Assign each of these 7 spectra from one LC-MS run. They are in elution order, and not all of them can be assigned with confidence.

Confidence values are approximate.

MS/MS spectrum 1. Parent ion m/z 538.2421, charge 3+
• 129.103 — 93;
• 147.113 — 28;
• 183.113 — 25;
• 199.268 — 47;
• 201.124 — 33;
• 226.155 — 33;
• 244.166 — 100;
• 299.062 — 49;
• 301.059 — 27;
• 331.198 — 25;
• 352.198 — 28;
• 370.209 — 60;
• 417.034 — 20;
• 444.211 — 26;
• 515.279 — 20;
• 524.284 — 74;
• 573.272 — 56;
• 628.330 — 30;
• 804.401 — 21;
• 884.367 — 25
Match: KGTT[+79.9663]PPRS[+79.9663]PEASPK [0.75]; KGT[+79.9663]TPPRS[+79.9663]PEASPK [0.15]
Peak annotations, taking the likeliest candidate: 147.113 y1, 244.166 y2, 331.198 y3, 628.330 y6, 573.272 y10++, 129.103 y1-H2O, 226.155 y2-H2O, 524.284 y10-H3PO4++, 370.209 b4-H3PO4, 444.211 b8-H3PO4++

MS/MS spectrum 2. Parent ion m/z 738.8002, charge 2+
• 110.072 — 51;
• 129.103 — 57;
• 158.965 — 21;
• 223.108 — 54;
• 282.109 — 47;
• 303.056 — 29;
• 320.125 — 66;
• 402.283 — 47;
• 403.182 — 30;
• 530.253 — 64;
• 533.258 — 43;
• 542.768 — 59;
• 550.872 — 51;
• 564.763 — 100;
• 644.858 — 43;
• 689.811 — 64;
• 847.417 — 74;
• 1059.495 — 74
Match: SYS[+79.9663]PDGKESPSDK [0.85]
Peak annotations: 533.258 y5, 847.417 y8, 1059.495 y10, 530.253 y10++, 129.103 y1-H2O, 564.763 y11-H3PO4++, 320.125 b3-H3PO4, 223.108 a2, 689.811 prec-H3PO4++

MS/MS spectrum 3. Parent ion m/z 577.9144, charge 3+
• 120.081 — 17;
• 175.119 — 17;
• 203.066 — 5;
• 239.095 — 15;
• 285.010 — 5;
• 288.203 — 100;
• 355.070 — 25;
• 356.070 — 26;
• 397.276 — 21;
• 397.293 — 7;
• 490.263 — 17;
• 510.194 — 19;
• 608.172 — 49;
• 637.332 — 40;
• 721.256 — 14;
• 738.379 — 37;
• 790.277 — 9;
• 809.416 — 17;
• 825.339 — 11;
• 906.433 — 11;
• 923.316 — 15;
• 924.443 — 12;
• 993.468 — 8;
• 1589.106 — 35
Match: HS[+79.9663]TSDLSDATFSDIR [0.65]; HSTS[+79.9663]DLSDATFSDIR [0.20]; HST[+79.9663]SDLSDATFSDIR [0.10]
Peak annotations, taking the likeliest candidate: 175.119 y1, 288.203 y2, 490.263 y4, 637.332 y5, 738.379 y6, 809.416 y7, 924.443 y8, 608.172 b5, 721.256 b6, 923.316 b8, 906.433 y8-H2O, 993.468 y9-H2O, 510.194 b5-H3PO4, 790.277 b7-H2O, 825.339 b8-H3PO4, 203.066 SD internal, 120.081 imm. F

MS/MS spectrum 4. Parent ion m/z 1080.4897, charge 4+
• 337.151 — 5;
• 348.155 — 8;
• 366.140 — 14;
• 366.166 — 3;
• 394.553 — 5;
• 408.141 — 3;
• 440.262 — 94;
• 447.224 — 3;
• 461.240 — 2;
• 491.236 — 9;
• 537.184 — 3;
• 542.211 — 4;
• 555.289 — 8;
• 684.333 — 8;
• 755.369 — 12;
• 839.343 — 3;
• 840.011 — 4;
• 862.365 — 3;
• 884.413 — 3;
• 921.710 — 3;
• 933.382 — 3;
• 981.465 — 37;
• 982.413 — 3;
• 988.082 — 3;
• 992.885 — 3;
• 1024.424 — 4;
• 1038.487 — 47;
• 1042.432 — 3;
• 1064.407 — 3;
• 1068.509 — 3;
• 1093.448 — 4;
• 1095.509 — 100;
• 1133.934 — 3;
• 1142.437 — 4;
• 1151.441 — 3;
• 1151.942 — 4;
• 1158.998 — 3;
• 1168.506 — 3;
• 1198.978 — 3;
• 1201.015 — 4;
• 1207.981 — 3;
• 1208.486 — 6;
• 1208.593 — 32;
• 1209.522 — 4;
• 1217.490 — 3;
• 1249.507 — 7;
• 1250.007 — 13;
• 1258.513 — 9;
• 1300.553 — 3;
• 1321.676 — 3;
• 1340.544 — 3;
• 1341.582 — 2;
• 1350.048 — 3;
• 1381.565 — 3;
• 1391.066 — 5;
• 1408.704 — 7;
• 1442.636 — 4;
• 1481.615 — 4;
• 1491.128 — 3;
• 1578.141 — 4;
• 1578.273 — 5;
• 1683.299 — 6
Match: EPQEKEDADGERADSTYGSSS[+79.9663]LTYTLSLLGGPEAEDPAPR [0.25]; EPQEKEDADGERADSTYGSS[+79.9663]SLTYTLSLLGGPEAEDPAPR [0.20]; EPQEKEDADGERADSTYGSSSLT[+79.9663]YTLSLLGGPEAEDPAPR [0.10]; EPQEKEDADGERADSTYGSSSLTYT[+79.9663]LSLLGGPEAEDPAPR [0.10]
Peak annotations, taking the likeliest candidate: 440.262 y4, 555.289 y5, 684.333 y6, 755.369 y7, 884.413 y8, 981.465 y9, 491.236 y9++, 1038.487 y10, 1095.509 y11, 1208.593 y12, 1321.676 y13, 1408.704 y14, 1042.432 b9, 933.382 b25+++, 1683.299 y33-H3PO4++, 337.151 b3-H2O, 839.343 b7-NH3, 1024.424 b9-H2O, 1151.441 b21-H2O++, 1151.942 b21-NH3++, 1207.981 b22-H2O++, 1208.486 b22-NH3++, 1258.513 b23-H2O++, 1340.544 b24-NH3++, 1391.066 b25-NH3++, 1491.128 b27-NH3++, 348.155 TYT-H2O internal, 366.166 TYT internal, 542.211 PEAED internal

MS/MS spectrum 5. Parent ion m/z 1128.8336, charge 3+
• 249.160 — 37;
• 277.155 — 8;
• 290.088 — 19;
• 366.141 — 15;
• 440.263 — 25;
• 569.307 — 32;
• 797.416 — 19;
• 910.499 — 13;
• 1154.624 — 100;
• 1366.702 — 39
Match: YLGDAFGS[+79.9663]PQTDHGFETDPDPFLLDEPAPR [0.50]; YLGDAFGSPQT[+79.9663]DHGFETDPDPFLLDEPAPR [0.05]; YLGDAFGSPQTDHGFET[+79.9663]DPDPFLLDEPAPR [0.05]
Peak annotations, taking the likeliest candidate: 440.263 y4, 569.307 y5, 797.416 y7, 910.499 y8, 1154.624 y10, 1366.702 y12, 277.155 b2, 249.160 a2

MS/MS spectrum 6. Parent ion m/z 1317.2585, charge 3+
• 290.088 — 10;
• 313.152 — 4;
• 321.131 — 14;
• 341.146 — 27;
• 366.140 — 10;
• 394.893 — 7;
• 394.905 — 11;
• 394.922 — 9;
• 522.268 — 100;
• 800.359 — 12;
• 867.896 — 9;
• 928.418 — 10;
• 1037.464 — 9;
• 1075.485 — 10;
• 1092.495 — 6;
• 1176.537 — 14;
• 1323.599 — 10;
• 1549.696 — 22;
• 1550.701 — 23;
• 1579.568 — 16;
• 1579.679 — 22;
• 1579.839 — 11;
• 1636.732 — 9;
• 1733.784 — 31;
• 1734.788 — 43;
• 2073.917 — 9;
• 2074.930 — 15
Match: NLELS[+79.9663]PEGEEQESLLQPDQPSPEFTFQYDPSYR [0.80]; NLELSPEGEEQES[+79.9663]LLQPDQPSPEFTFQYDPSYR [0.10]
Peak annotations, taking the likeliest candidate: 522.268 y4, 800.359 y6, 928.418 y7, 1075.485 y8, 1176.537 y9, 1323.599 y10, 1549.696 y12, 1636.732 y13, 1733.784 y14, 2073.917 y17, 1037.464 y17++, 1092.495 y18-H2O++, 313.152 QPS internal, 341.146 QPD internal, 1550.701 y12 iso1, 1734.788 y14 iso1, 2074.930 y17 iso1

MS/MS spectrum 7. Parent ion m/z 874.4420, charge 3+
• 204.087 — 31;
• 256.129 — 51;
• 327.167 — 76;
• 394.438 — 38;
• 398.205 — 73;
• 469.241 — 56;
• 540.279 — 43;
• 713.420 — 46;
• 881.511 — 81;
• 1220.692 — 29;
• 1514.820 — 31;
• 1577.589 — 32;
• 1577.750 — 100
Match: [+42.0106]-AAAAAAAVGGQQPS[+79.9663]QPELPAPGLALDK [0.90]
Peak annotations: 713.420 y7, 881.511 y9, 1220.692 y12, 256.129 b3, 327.167 b4, 398.205 b5, 469.241 b6, 540.279 b7, 1514.820 y15-H3PO4

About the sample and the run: Species: Homo sapiens. The sample: strain: U2OS; material: cells; genotype: stable HA-RelA expression; treatment: etoposide; dose: 50 µM; time: 120 min; medium: DMEM with 10% FBS; extract: anti-HA RelA immunoprecipitation, TiO2 phosphopeptide enrichment. Digest: trypsin. Fragmentation was carried out by HCD, with Q Exactive HF as the instrument.